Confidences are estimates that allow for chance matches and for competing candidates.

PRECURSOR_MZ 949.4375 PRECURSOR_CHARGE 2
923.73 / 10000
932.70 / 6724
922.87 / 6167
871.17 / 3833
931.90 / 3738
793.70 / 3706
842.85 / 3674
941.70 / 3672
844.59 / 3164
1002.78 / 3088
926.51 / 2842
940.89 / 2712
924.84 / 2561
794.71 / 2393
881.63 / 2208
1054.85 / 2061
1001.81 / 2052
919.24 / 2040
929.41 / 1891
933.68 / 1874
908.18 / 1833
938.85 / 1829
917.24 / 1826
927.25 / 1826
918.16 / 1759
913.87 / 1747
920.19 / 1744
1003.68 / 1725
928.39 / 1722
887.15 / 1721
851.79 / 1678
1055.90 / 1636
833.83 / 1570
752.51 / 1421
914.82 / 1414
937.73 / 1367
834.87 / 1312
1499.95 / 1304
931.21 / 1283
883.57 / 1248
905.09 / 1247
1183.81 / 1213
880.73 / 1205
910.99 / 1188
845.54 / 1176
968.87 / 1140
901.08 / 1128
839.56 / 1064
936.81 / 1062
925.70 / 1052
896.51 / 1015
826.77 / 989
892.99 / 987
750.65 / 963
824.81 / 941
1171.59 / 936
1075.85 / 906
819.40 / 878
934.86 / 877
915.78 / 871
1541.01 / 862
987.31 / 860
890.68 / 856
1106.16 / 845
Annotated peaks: 793.70: y7; 880.73: y8; 1054.85: y10; 1183.81: y11; 842.85: y16^2; 844.59: b8; 940.89: parent-H2O^2; 794.71: y7 iso1; 845.54: b8 iso1; 1055.90: y10 iso1
Shortlist:
1. (+42.01)-GDNANSNESSSPSLHLAR	high, 90%
PTMs: acetylation on the N-terminus; Elemental formula: C75H120N26O32; Precursor error: +2.2 ppm; Neutral mass: 1896.860 Da

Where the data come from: The sample derives from Selaginella moellendorffii. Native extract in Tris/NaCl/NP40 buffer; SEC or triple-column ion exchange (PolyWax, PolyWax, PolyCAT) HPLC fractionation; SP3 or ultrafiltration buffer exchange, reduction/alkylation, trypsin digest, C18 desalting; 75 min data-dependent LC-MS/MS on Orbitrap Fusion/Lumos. Experimental condition: run type: fraction series; material: green tissue; extract: native protein extract, size exclusion chromatography; fraction: SEC fraction 23. Enzyme: trypsin. MS/MS acquired on Orbitrap Fusion Lumos. Fragment m/z values are accurate only to about 0.5.